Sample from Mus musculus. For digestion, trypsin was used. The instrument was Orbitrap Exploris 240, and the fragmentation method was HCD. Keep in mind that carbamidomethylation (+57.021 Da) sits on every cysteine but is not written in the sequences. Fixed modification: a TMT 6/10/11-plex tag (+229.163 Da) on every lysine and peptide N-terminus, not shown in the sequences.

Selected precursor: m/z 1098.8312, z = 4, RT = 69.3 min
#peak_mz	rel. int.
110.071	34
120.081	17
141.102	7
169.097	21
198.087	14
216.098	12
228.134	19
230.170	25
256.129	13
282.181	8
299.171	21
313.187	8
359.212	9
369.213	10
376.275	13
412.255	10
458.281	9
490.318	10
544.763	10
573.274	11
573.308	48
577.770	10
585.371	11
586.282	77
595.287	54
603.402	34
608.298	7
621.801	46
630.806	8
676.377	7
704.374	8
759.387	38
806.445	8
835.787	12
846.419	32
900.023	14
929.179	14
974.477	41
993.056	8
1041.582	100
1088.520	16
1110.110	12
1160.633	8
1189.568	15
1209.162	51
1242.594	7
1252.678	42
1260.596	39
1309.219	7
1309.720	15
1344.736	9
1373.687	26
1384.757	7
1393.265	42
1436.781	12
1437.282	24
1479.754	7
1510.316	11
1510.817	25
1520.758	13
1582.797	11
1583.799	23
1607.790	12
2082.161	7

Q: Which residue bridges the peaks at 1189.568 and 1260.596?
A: Gap: 71.028 | Match: alanine (A) | Residue mass: 71.037

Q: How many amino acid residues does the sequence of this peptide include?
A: A total of 36 residues.

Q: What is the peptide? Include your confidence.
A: EVDWSQNTAIFSPAISPTHPGEGLVLRPLCTADLNK (prob. 0.99)

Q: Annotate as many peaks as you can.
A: 376.275 is y1; 490.318 is y2; 603.402 is y3; 900.023 is y14^2; 993.056 is y16^2; 2082.161 is y17; 1041.582 is y17^2; 1110.110 is y18^2; 1160.633 is y19^2; 1209.162 is y20^2; 806.445 is y20^3; 1252.678 is y21^2; 1309.219 is y22^2; 1344.736 is y23^2; 1393.265 is y24^2; 929.179 is y24^3; 1436.781 is y25^2; 1510.316 is y26^2; 359.212 is b1; 458.281 is b2; 573.308 is b3; 759.387 is b4; 846.419 is b5; 974.477 is b6; 1088.520 is b7; 1189.568 is b8; 1260.596 is b9; 1373.687 is b10; 1520.758 is b11; 1607.790 is b12; 1384.757 is y24-NH3^2; 1242.594 is b9-H2O; 1479.754 is b26-H2O^2; 141.102 is int PA-CO; 169.097 is int PA; 198.087 is int SQ-H2O; 216.098 is int SQ; 228.134 is int LN; 256.129 is int SPA; 282.181 is int PAI; 369.213 is int SPAI; 110.071 is imm(H); 120.081 is imm(F); 230.170 is intact tag; 1309.720 is y22^2 13C; 1437.282 is y25^2 13C; 1510.817 is y26^2 13C

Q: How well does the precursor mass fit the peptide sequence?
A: Error -0.7 ppm vs. calculated m/z 1098.8320.

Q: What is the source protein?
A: Glucosamine 6-phosphate N-acetyltransferase (Gnpnat1, Q9JK38), residues 16 to 51.